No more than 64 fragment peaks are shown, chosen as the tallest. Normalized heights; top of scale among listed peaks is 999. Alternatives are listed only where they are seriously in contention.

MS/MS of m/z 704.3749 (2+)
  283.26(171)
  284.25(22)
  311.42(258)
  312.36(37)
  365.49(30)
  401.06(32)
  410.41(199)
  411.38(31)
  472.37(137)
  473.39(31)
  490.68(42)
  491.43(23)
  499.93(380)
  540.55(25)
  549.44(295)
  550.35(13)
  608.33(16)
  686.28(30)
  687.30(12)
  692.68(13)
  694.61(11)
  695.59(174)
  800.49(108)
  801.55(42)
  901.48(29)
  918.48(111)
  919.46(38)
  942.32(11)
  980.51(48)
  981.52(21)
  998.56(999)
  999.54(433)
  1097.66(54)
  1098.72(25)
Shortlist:
1. FYVPTPNVW(+15.99)LR, probability 70%
Assigned peaks: 800.49 -> y6, 401.06 -> y6++, 998.56 -> y8, 499.93 -> y8++, 1097.66 -> y9, 549.44 -> y9++, 410.41 -> b3, 608.33 -> b5, 918.48 -> b8, 472.37 -> y3-H2O, 980.51 -> y8-H2O, 283.26 -> a2, 695.59 -> parent-H2O++, 411.38 -> b3 isotope, 919.46 -> b8 isotope, 999.54 -> y8 isotope, 1098.72 -> y9 isotope

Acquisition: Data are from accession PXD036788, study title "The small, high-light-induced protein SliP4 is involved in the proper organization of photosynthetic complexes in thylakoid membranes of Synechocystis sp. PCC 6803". The specimen is from Synechocystis sp. PCC 6803. Protease used: trypsin. Acquired on LTQ Orbitrap Velos. Expect fragment mass errors of up to 0.5 m/z.